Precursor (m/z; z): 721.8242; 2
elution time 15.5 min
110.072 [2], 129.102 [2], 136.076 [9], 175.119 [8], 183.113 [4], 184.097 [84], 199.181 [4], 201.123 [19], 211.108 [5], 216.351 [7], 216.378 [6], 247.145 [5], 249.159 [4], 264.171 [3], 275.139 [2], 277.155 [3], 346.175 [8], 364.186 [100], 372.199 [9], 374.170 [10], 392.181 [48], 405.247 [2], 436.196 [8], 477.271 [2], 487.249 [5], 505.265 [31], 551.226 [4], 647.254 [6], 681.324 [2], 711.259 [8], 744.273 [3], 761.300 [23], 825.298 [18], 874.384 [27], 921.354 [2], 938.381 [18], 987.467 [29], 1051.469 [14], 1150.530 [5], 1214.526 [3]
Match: K[Succinyl]YLLNC[Carbamidomethyl]DNM[Oxidation]R, probability 99%
Mods: succinylation on K1, carbamidomethylation on C6 and oxidation on M9 | Calculated mass: 1441.6330 Da | Precursor mass error: +0.6 ppm | Intensity explained: 74% | Protein: Presequence protease, mitochondrial (Pitrm1, Q8K411) | Neutral mass: 1441.634 Da | Order taken from the database: N8-M9
Peak labels: 175.119 is y(1), 436.196 is y(3), 551.226 is y(4), 711.259 is y(5), 825.298 is y(6), 938.381 is y(7), 1051.469 is y(8), 1214.526 is y(9), 392.181 is b(2), 505.265 is b(3), 372.199 is y(3)-64, 647.254 is y(5)-64, 761.300 is y(6)-64, 874.384 is y(7)-64, 921.354 is y(7)-17, 987.467 is y(8)-64, 1150.530 is y(9)-64, 374.170 is b(2)-18, 201.123 is a(1), 364.186 is a(2), 477.271 is a(3), 249.159 is int(YL-28), 277.155 is int(YL), 136.076 is imm Y

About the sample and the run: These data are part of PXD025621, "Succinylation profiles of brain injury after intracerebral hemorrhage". The sample was prepared from Mus musculus. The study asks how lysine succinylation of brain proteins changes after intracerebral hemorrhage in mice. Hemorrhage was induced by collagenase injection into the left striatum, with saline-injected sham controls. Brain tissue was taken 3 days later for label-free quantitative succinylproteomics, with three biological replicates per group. Sample conditions: strain: C57BL/6; material: brain tissue; treatment: sham (saline injection); time: 3 days after surgery; extract: succinyllysine-enriched peptides. Cleaved with trypsin. Fragmentation by HCD; spectra measured on Q Exactive HF.